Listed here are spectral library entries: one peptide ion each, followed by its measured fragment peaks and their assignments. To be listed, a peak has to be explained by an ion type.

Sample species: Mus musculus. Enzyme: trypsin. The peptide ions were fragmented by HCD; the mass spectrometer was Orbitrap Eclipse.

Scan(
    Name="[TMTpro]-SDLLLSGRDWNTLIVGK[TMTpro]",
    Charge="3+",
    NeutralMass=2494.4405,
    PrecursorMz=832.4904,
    masses=np.array([508.341, 607.409, 451.319, 507.273, 945.026, 305.214, 720.493, 888.483, 620.358, 733.440, 159.091, 392.246, 847.527, 1890.031, 846.526, 1244.679, 823.434, 1889.036]),
    heights=np.array([100, 69, 59, 56, 47, 46, 36, 35, 29, 28, 16, 15, 14, 14, 14, 14, 13, 11]),
    assignment=["y2", "y3", "y1", "b2", "b14++", "whole tag", "y4", "b13++", "b3", "b4", "imm W", "b1", "b5 M+1", "b14 M+1", "b5", "b9-NH3", "b12-NH3++", "b14"]
)
How sure: confident

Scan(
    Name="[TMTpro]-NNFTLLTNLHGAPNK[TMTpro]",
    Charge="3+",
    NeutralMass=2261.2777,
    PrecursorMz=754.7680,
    masses=np.array([662.415, 110.071, 451.320, 790.474, 894.500, 781.417, 305.215, 565.365, 1007.583, 733.452, 680.369, 763.405, 533.301, 266.125, 1222.673, 1109.634, 464.271, 120.081, 927.532, 419.257, 1108.631]),
    heights=np.array([100, 54, 46, 37, 35, 33, 31, 29, 17, 14, 14, 13, 12, 12, 11, 11, 10, 10, 10, 9, 8]),
    assignment=["y3", "imm H", "y1", "y5", "b5", "b4", "whole tag", "y2", "b6", "y4", "b3", "b4-H2O", "b2", "internal HGA", "b8", "b7 M+1", "y6++", "imm F", "y6", "b1", "b7"]
)
How sure: confident

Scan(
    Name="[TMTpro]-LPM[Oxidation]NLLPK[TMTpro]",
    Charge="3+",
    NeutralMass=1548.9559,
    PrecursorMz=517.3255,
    masses=np.array([418.298, 548.372, 451.319, 776.428, 662.386, 359.138, 274.690, 305.214, 390.303, 712.431, 661.456, 889.512, 748.433, 825.513, 598.388]),
    heights=np.array([100, 80, 35, 31, 21, 18, 15, 13, 10, 6, 6, 4, 3, 3, 3]),
    assignment=["b1", "y2", "y1", "b4", "b3", "internal PM[Oxidation]N", "y2++", "whole tag", "a1", "b4-CH4SO", "y3", "b5", "a4", "b5-CH4SO", "b3-CH4SO"]
)
How sure: confident

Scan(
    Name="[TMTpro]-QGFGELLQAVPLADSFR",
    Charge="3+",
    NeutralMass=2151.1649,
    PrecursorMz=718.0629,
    masses=np.array([805.419, 823.425, 936.509, 409.219, 975.524, 637.362, 904.487, 1049.593, 1103.581, 694.384, 595.283, 187.071, 433.273, 242.150, 490.294, 403.213, 708.367, 175.119, 183.149, 795.431, 788.393, 908.515, 1086.556, 397.208, 1216.665, 200.103, 211.144, 313.187, 120.081, 524.246, 1177.651, 609.368, 282.181, 787.409, 299.172, 1248.688, 172.108, 1085.571, 300.155, 227.175, 199.180, 322.187, 918.499, 1021.598, 484.240, 305.161, 507.220, 355.234, 158.092]),
    heights=np.array([100, 91, 58, 24, 22, 20, 18, 17, 15, 15, 9, 9, 9, 9, 8, 7, 7, 7, 7, 7, 6, 6, 6, 5, 5, 5, 4, 4, 4, 3, 3, 3, 3, 3, 3, 3, 2, 2, 2, 2, 2, 2, 2, 2, 2, 2, 1, 1, 1]),
    assignment=["y7", "b5", "b6", "y3", "y9", "b3", "y8", "b7", "y10", "b4", "y5", "internal GE", "b1", "internal LQ", "b2", "y7++", "y6", "y1", "internal PL-CO", "a5", "y7-NH3", "a6", "y10-NH3", "internal PLAD", "y11", "internal QA", "internal PL", "internal LQA", "imm F", "y4", "b8", "a3", "internal PLA", "y7-H2O", "internal QAV", "b9", "internal QA-CO", "y10-H2O", "internal GEL", "internal LL", "internal LL-CO", "y2", "b6-H2O", "a7", "internal PLADS", "y2-NH3", "y4-NH3", "internal LLQ", "y1-NH3"]
)
How sure: confident